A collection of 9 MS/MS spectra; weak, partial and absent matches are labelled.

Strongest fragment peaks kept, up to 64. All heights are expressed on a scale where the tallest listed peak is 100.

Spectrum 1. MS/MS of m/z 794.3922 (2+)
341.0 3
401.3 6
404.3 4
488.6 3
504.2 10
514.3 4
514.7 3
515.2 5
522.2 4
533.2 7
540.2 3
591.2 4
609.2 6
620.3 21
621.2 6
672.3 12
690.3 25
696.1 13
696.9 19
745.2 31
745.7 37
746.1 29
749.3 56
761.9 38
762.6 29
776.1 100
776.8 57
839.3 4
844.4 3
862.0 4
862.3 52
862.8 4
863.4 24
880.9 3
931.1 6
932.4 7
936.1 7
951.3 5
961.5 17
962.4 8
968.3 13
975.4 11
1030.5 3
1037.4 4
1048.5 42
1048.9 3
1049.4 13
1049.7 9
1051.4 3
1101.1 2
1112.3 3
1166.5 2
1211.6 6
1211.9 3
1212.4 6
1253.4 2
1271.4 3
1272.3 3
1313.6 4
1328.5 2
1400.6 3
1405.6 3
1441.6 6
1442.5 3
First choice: STSTYSVIESESGLK
Assignment confidence: 99%
Mass error: +1.4 ppm
Explained intensity: 34%
Annotation: 749.3 y7, 862.3 y8, 1048.5 y10, 620.3 y6, 961.5 y9, 968.3 b9, 962.4 y9 iso1, 533.2 y5, 609.2 b6-H2O, 1211.6 y11, 1441.6 b14, 621.2 y6 iso1, 515.2 y5-H2O, 839.3 b8, 522.2 b5-H2O, 404.3 y4, 1037.4 b10-H2O, 540.2 b5, 844.4 y8-H2O, 1030.5 y10-H2O, 1271.4 b12, 1442.5 b14 iso1, 1272.3 b12 iso1, 1166.5 b11-H2O, 1328.5 b13, 1253.4 b12-H2O

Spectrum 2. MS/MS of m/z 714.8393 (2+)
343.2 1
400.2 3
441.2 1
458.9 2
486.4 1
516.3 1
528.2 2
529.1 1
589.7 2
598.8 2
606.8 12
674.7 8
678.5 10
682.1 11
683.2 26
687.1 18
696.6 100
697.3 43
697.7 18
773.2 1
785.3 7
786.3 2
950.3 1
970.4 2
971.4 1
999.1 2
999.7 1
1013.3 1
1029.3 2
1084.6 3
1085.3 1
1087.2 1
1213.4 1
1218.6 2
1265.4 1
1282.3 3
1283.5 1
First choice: SEQNGQEQQGPVK
Assignment confidence: 90%
Mass error: -0.0 ppm
Explained intensity: 14%
Annotation: 606.8 y11^2, 785.3 y7, 1084.6 y10, 1282.3 b12, 400.2 y4, 786.3 y7 iso1, 970.4 y9, 528.2 y5, 1029.3 b9, 773.2 b7, 343.2 y3, 971.4 y9 iso1

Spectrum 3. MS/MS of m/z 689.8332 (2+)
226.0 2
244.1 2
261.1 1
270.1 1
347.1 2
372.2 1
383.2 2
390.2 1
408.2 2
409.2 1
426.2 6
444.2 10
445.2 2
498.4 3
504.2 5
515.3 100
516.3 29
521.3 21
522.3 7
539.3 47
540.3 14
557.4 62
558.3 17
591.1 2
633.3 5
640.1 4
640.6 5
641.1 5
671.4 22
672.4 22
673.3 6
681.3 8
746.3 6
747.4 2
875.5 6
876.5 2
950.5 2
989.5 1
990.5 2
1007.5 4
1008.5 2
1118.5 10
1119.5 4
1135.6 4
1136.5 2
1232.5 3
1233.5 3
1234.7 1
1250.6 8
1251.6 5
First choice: KDQGGFIENENK
Assignment confidence: 90%
Mass error: -0.4 ppm
Explained intensity: 10%
Annotation: 1118.5 b10, 1250.6 y11, 1251.6 y11 iso1, 504.2 y4, 1119.5 b10 iso1, 1007.5 y9, 1135.6 y10, 1233.5 y11-NH3, 1008.5 y9 iso1, 1136.5 y10 iso1, 261.1 y2, 1234.7 y11-NH3 iso1, 390.2 y3

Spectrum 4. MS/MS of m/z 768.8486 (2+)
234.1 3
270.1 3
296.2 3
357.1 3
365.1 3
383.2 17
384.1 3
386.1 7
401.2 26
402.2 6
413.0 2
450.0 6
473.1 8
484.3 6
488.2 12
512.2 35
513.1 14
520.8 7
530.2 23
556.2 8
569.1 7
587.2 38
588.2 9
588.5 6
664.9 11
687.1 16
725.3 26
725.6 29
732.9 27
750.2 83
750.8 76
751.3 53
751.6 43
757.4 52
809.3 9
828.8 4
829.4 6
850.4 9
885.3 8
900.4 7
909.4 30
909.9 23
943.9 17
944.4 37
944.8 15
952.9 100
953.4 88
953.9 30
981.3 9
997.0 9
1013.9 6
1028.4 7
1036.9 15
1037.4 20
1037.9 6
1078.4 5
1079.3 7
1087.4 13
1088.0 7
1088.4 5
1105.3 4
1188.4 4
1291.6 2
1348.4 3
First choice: [Gln->pyro-Glu]-QALMEMADTLTDSK
Assignment confidence: 90%
Mass error: -1.4 ppm
Explained intensity: 6%
Annotation: 687.1 b6, 1087.4 b10, 850.4 y8, 981.3 y9, 556.2 b5, 450.0 y4, 1188.4 b11, 296.2 b3, 234.1 y2

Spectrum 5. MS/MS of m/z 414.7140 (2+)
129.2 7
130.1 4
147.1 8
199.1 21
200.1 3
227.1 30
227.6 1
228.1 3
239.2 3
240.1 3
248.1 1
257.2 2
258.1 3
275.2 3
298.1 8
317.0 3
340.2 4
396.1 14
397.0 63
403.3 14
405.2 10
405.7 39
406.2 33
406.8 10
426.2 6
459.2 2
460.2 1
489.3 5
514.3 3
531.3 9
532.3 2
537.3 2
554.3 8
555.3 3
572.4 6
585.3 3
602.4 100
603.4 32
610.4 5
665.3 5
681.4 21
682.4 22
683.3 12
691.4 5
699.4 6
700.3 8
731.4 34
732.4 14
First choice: [Gln->pyro-Glu]-QSVQQQK
Assignment confidence: 99%
Mass error: -0.3 ppm
Explained intensity: 32%
Annotation: 405.7 prec-H2O^2, 682.4 b6, 199.1 b2, 403.3 y3, 683.3 b6 iso1, 531.3 y4, 298.1 b3, 147.1 y1, 700.3 y6-NH3, 554.3 b5, 129.2 y1-H2O, 699.4 y6-H2O, 426.2 b4, 665.3 b6-NH3, 258.1 y2-NH3, 275.2 y2, 514.3 y4-NH3, 555.3 b5 iso1, 257.2 y2-H2O, 537.3 b5-NH3, 532.3 y4 iso1

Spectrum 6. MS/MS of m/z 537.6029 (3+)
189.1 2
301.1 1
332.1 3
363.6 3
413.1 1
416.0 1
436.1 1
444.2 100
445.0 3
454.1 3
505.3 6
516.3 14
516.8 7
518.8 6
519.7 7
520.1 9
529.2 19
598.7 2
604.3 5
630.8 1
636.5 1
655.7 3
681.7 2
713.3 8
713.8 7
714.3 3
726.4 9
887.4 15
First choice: GKDDYGVM[Oxidation]VLADRR
Assignment confidence: 90%
Mass error: -0.8 ppm
Explained intensity: 11%
Annotation: 713.3 y12^2, 516.8 y9^2, 518.8 y13^3, 655.7 y11^2, 598.7 y10^2, 301.1 b3

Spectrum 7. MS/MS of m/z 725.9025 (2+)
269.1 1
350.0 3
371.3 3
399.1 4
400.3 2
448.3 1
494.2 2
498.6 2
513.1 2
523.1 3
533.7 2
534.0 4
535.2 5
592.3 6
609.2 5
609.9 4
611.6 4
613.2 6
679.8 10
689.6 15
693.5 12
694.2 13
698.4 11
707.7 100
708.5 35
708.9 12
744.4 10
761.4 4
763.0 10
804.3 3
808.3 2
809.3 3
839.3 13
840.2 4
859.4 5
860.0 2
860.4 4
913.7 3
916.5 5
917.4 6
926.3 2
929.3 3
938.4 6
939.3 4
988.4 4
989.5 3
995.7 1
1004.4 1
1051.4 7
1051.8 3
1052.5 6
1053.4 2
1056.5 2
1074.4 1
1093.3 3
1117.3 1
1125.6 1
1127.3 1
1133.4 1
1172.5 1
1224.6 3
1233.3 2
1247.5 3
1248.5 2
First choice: DYAIALLVGSLMGK
Assignment confidence: 90%
Mass error: +0.2 ppm
Explained intensity: 10%
Annotation: 917.4 y9, 592.3 y6, 535.2 y5, 916.5 b9, 859.4 b8, 534.0 b5, 804.3 y8, 350.0 b3, 1247.5 b12, 1248.5 b12 iso1

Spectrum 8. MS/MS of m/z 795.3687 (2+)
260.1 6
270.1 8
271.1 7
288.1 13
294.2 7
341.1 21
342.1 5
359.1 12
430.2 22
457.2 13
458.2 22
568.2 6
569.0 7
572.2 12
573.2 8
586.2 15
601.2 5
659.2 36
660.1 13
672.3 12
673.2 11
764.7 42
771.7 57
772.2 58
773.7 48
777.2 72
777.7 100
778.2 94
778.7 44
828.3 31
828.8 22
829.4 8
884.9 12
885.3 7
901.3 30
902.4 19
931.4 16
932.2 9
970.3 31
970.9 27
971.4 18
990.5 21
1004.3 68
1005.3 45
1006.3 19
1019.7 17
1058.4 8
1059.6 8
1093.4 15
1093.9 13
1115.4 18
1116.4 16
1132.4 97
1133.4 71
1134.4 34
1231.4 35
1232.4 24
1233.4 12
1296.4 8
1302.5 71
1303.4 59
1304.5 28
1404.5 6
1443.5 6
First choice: WTAVQCLESDYFK
Assignment confidence: 90%
Annotation: 1132.4 y9, 1302.5 y11, 1004.3 y8, 1303.4 y11 iso1, 1005.3 y8 iso1, 659.2 y5, 1231.4 y10, 901.3 y7, 1232.4 y10 iso1, 430.2 a4, 458.2 b4, 341.1 b3-H2O, 902.4 y7 iso1, 1115.4 b10-H2O or y9-NH3, 931.4 b8, 586.2 b5, 288.1 b2, 457.2 y3, 660.1 y5 iso1, 572.2 y4, 359.1 b3, 672.3 b6-NH3, 932.2 b8 iso1, 270.1 b2-H2O, 1296.4 b11, 294.2 y2, 1443.5 b12, 260.1 a2, 568.2 b5-H2O

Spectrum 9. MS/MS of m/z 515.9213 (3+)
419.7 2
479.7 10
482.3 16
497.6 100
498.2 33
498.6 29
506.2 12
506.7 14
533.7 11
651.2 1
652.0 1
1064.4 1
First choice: DKNSSTSNTEPIPR
Assignment confidence: 60%
Annotation: 482.3 y4, 1064.4 b10

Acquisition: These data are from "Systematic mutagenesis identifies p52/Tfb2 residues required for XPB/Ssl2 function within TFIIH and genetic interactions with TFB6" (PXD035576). Sample: Saccharomyces cerevisiae. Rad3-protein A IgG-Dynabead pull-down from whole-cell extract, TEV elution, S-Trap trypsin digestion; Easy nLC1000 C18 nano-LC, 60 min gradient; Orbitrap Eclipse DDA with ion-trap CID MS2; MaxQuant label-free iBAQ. Proteolysis: trypsin. Mass spectrometer used: Orbitrap Eclipse. Low-resolution MS/MS; allow 0.5 m/z on fragment masses.